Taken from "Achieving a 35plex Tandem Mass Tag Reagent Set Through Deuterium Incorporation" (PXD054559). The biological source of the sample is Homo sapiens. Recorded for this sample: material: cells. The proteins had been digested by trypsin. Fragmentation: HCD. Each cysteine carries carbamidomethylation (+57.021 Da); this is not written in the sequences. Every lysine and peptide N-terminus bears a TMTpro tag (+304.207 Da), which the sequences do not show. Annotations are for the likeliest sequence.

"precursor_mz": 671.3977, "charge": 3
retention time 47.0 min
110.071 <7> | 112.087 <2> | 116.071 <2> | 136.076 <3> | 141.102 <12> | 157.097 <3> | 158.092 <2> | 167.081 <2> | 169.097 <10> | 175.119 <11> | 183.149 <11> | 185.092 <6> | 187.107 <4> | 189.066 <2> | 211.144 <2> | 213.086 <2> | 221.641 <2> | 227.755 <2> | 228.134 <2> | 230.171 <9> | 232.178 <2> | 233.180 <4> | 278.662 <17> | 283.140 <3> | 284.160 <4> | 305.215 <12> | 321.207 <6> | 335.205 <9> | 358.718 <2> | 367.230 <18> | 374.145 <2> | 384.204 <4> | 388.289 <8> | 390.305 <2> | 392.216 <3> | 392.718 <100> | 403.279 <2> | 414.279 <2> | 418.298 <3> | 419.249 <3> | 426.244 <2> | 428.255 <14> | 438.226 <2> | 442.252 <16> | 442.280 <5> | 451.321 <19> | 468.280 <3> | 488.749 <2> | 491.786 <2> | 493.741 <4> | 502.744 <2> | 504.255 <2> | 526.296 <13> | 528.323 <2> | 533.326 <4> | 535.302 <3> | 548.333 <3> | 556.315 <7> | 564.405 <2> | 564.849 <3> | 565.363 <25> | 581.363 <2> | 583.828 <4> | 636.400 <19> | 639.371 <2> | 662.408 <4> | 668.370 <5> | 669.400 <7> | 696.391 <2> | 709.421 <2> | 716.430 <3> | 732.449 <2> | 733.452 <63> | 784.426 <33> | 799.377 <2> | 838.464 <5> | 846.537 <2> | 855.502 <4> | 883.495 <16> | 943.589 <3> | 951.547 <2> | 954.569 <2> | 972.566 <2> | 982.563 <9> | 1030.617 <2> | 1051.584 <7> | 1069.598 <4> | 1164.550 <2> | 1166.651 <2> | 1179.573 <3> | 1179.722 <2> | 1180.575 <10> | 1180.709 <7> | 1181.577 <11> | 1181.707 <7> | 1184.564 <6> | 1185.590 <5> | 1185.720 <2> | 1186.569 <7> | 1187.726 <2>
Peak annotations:
110.071	Imm-H
141.102	int PA-CO
157.097	int SP-CO
167.081	int SP-H2O
169.097	int PA
183.149	int PI-CO
185.092	int SP
187.107	int VS
211.144	int PI
221.641	b1²⁺
228.134	int NL
278.662	b2²⁺
283.140	int PAN
284.160	int VSP
305.215	tag ion
335.205	b3²⁺
358.718	y4-NH3²⁺
367.230	y4²⁺
384.204	b4-NH3²⁺
392.718	b4²⁺
414.279	a1
442.252	b5²⁺
451.321	y1
491.786	b6²⁺
526.296	b7-H2O²⁺
528.323	a2
535.302	b7²⁺
548.333	y2-NH3
556.315	b2
565.363	y2
583.828	b8²⁺
636.400	y3
669.400	b3
716.430	y4-NH3
733.452	y4
784.426	b4
846.537	y5
855.502	a5
883.495	b5
943.589	y6
954.569	a6
982.563	b6
1030.617	y7
1051.584	b7-H2O
1069.598	b7
1166.651	b8
Peptide matches:
1. HNLDVVSPIPANK | near certain
Chemical formula: C78[13C]14H152N20[15N]4O25; Calculated mass: 2011.1712 Da; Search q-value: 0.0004; Source protein: Rho GTPase-activating protein 5 (ARHGAP5, Q13017); Organism: Homo sapiens; Measured neutral mass: 2011.171 Da; Stretches of unproven order: none